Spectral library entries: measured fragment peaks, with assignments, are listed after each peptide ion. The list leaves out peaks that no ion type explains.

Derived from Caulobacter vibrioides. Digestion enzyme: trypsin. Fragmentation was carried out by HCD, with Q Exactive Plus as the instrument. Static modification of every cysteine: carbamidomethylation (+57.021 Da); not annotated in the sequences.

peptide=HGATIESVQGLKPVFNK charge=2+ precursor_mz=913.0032
<peaks>
129.102, 281 = y1-18
167.093, 58 = a2
169.133, 92 = int PV-28
195.088, 600 = b2
197.128, 66 = int PV
248.114, 108 = b3-18
261.156, 195 = y2
266.125, 294 = b3
349.162, 198 = b4-18
367.173, 95 = b4
408.223, 340 = y3
462.246, 200 = b5-18
480.255, 106 = b5
587.326, 64 = y5-17
604.346, 999 = y5
609.300, 252 = b6
696.330, 84 = b7
732.441, 246 = y6
777.383, 86 = b8-18
795.396, 99 = b8
902.549, 199 = y8
903.988, 342 = precursor-18^2
923.459, 104 = b9
980.480, 89 = b10
1013.581, 106 = y9-17
1030.607, 69 = y9
1065.577, 61 = a11
1093.553, 355 = b11
1216.705, 206 = y11
1221.664, 353 = b12
1345.746, 249 = y12
1417.796, 79 = b14
1458.844, 62 = y13
1559.868, 199 = y14
1630.905, 83 = y15
</peaks>
Match probability: 99%

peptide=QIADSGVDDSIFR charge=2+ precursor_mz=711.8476
<peaks>
101.071, 112 = a1
120.081, 159 = imm F
129.102, 106 = int GV-28
157.097, 30 = int GV
157.133, 109 = int IA-28
175.119, 318 = y1
185.129, 55 = int IA
187.071, 166 = int AD
214.155, 999 = a2
224.139, 256 = b2-18
225.124, 115 = b2-17
242.150, 263 = b2
274.105, 37 = int ADS
295.175, 96 = b3-18
296.160, 174 = b3-17
313.186, 60 = b3
322.186, 109 = y2
410.202, 180 = b4-18
411.189, 130 = b4-17
435.272, 38 = y3
498.222, 38 = b5-17
522.304, 367 = y4
637.331, 271 = y5
702.842, 545 = precursor-18^2
752.353, 445 = y6
908.451, 387 = y8
995.478, 597 = y9
1110.505, 279 = y10
1181.543, 855 = y11
</peaks>
Match probability: 99%

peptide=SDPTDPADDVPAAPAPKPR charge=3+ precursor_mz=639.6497
<peaks>
175.072, 50 = a2
175.119, 49 = y1
203.066, 57 = b2
240.134, 220 = int PAA
249.162, 36 = y4^2
272.172, 46 = y2
284.125, 188 = int DPA
284.682, 29 = y5^2
296.124, 301 = int DPT-18
314.134, 554 = int DPT
333.209, 218 = y6^2
368.727, 137 = y7^2
399.151, 356 = int DPAD
452.772, 320 = y9^2
482.223, 35 = int PTDPA
497.320, 306 = y4
498.223, 228 = int PADDV
568.361, 50 = y5
572.296, 100 = y17^3
597.251, 33 = int PTDPAD
613.241, 44 = b6
665.409, 921 = y6
701.379, 283 = y14^2
736.447, 149 = y7
758.889, 43 = y15^2
759.397, 64 = y15^2 iso1
807.489, 54 = y8
904.537, 999 = y9
</peaks>
Match probability: 99%

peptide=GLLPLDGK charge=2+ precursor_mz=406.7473
<peaks>
70.066, 155 = imm P
84.082, 41 = imm K-17
86.097, 999 = imm L/I
129.102, 38 = y1-18
143.118, 358 = a2
147.113, 13 = y1
171.113, 210 = b2
183.150, 77 = int LP-28
204.134, 109 = y2
211.144, 53 = int LP
265.153, 75 = y5^2
284.198, 13 = b3
301.151, 15 = y3-18
319.161, 147 = y3
326.171, 117 = int PLD
383.192, 14 = int PLDG
432.245, 69 = y4
511.288, 23 = y5-18
529.298, 312 = y5
642.380, 68 = y6
</peaks>
Match probability: 99%

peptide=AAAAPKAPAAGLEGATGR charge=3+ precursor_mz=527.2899
<peaks>
115.087, 254 = a2
143.082, 396 = b2
143.118, 170 = int GL-28
158.093, 57 = y1-17
169.097, 155 = int AP
171.113, 116 = int GL
175.119, 122 = y1
186.125, 53 = a3
214.119, 487 = b3
226.154, 256 = int PK
232.140, 149 = y2
240.134, 62 = int AAP
257.161, 61 = a4
285.155, 205 = b4
297.192, 129 = int APK
311.169, 37 = int AAAP
333.187, 179 = y3
404.226, 111 = y4
461.246, 999 = y5
465.283, 38 = int PKAPA
536.320, 111 = int PKAPAA
572.280, 109 = y6-18
581.341, 135 = b7
590.289, 724 = y6
703.367, 59 = y7
749.431, 127 = b9
760.396, 168 = y8
831.424, 47 = y9
877.487, 346 = b11
990.573, 38 = b12
999.522, 189 = y11
1070.564, 39 = y12
</peaks>
Match probability: 99%

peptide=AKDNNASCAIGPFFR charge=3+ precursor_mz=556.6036
<peaks>
120.081, 53 = imm F
127.086, 70 = int GP-28
133.043, 178 = imm C(cam)
155.082, 67 = int GP
157.133, 58 = int AI-28
158.092, 20 = y1-17
171.113, 16 = int IG
175.119, 173 = y1
185.127, 14 = int AI
200.139, 40 = b2
204.080, 24 = int CA-28
217.133, 44 = int PF-28
232.075, 45 = int CA
245.129, 24 = int PF
248.070, 22 = int SC
272.131, 38 = b5^2
283.658, 190 = y4^2
299.136, 45 = b6-17^2
302.150, 45 = int GPF
305.161, 52 = y2-17
307.648, 55 = b6^2
312.169, 17 = y5^2
319.106, 17 = int ASC
322.186, 78 = y2
342.156, 13 = b7-18^2
415.156, 22 = int DNNA
422.666, 14 = b8-17^2
449.215, 12 = int GPFF
458.188, 13 = b9-17^2
469.254, 146 = y3
526.223, 22 = b5-17
543.250, 69 = b5
549.285, 19 = y4-17
566.308, 349 = y4
597.266, 23 = b6-17
606.304, 76 = y5-17
614.291, 63 = b6
623.330, 999 = y5
683.313, 39 = b7-18
684.303, 13 = b7-17
701.323, 45 = b7
736.415, 328 = y6
807.450, 165 = y7
844.324, 19 = b8-17
861.353, 60 = b8
915.370, 42 = b9-17
932.390, 154 = b9
967.484, 62 = y8
</peaks>
Match probability: 95%